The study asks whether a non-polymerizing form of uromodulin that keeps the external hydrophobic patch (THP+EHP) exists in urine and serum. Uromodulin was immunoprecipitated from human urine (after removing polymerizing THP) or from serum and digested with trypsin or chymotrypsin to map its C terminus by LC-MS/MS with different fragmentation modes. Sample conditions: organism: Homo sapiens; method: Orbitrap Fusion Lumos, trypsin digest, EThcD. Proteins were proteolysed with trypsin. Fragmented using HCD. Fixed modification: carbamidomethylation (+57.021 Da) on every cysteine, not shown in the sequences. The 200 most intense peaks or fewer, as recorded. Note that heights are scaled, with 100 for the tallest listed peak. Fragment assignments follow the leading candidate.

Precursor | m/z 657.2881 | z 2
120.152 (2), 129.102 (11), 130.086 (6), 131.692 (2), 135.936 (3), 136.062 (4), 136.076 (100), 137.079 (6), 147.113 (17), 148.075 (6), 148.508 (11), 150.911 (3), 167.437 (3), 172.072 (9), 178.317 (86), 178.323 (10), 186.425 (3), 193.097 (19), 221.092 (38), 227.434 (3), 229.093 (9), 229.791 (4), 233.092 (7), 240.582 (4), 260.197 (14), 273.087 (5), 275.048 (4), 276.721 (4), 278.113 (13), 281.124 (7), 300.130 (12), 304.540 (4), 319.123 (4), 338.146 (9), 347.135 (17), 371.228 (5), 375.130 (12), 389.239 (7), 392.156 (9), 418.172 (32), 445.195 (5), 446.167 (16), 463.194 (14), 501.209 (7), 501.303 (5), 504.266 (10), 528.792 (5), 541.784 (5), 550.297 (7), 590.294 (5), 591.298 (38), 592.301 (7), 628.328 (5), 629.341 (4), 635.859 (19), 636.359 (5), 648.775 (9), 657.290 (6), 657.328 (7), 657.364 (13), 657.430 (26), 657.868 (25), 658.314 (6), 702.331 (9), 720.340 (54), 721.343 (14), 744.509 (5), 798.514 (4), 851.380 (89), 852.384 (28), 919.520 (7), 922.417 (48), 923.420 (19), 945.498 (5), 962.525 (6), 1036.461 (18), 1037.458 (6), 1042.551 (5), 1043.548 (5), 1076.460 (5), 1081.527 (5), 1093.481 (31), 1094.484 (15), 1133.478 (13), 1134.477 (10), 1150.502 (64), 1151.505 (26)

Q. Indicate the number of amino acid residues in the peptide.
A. It has 12 residues.

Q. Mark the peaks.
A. 147.11: y_1 | 260.20: y_2 | 389.24: y_3 | 504.27: y_4 | 591.30: y_5 | 720.34: y_6 | 851.38: y_7 | 922.42: y_8 | 1036.46: y_9 | 1093.48: y_10 | 1150.50: y_11 | 221.09: b_2 | 278.11: b_3 | 392.16: b_4 | 463.19: b_5 | 129.10: y_1-H2O | 130.09: y_1-NH3 | 371.23: y_3-H2O | 702.33: y_6-H2O | 1076.46: y_10-NH3 | 1133.48: y_11-NH3 | 375.13: b_4-NH3 | 446.17: b_5-NH3 | 193.10: a_2 | 648.78: prec-NH3^2 | 657.29: prec^2 | 172.07: GN internal | 229.09: GGN internal | 300.13: GGNA internal | 445.20: SDEL internal | 136.08: imm(Y) | 137.08: imm(Y) isotope | 592.30: y_5 isotope | 721.34: y_6 isotope | 852.38: y_7 isotope | 923.42: y_8 isotope | 1037.46: y_9 isotope | 1094.48: y_10 isotope | 1134.48: y_11-NH3 isotope | 1151.51: y_11 isotope

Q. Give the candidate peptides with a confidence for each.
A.
1. YGGNAMESDELK | almost certain, 99%

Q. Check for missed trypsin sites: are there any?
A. There are none.

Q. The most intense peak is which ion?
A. The peak at m/z 136.076 is assigned to imm(Y), which represents the immonium ion of tyrosine.

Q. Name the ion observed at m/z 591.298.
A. m/z 591.298 is assigned as y_5, that is, the last 5 residues (SDELK), charge 1+.